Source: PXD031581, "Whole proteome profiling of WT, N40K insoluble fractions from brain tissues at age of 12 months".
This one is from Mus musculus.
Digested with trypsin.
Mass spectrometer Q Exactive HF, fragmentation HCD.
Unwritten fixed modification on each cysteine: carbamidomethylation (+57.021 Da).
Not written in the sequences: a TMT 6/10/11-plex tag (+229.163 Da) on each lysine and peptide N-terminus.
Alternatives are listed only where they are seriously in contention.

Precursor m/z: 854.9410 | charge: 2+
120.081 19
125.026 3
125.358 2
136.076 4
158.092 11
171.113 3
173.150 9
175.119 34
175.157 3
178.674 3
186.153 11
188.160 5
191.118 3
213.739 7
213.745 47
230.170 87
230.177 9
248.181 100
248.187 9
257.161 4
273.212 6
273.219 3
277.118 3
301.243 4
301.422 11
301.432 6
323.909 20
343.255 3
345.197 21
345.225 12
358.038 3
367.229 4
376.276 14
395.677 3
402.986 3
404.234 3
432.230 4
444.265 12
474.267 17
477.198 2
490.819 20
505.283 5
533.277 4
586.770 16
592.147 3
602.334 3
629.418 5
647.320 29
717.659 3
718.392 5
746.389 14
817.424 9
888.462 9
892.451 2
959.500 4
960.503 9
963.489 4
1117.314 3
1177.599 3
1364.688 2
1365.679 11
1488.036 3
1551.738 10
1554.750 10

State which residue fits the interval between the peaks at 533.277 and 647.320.
A residue mass of 114.043, that of asparagine (N), matches the observed gap of 114.043.

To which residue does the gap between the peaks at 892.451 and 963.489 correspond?
The two peaks differ by 71.038; this matches alanine (A), residue mass 71.037.

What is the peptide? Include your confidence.
1. DSTNVAAAFEEAVR 0.99

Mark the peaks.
{"120.081": "imm(F)", "158.092": "y1-NH3+", "175.119": "y1+", "230.170": "intact tag", "257.161": "y2-NH3+", "345.197": "b1+", "345.225": "y3+", "404.234": "a2+", "432.230": "b2+", "474.267": "y4+", "477.198": "internal AFEE", "505.283": "a3+", "533.277": "b3+", "647.320": "b4+", "718.392": "a5+", "746.389": "b5+", "817.424": "b6+", "888.462": "b7+", "892.451": "y8+", "959.500": "b8+", "963.489": "y9+", "1364.688": "y13+"}

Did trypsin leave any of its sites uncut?
Zero missed sites.

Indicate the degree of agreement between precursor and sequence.
The deviation from the calculated m/z of 854.9388 is +2.6 ppm.

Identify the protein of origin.
Ras-related protein Rab-9A (Rab9a, Q9R0M6), residues 157 to 170; the same sequence is also encoded elsewhere (other genes: 1).

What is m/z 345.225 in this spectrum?
m/z 345.225 is due to y3+, that is, the last 3 residues (AVR), charge 1+.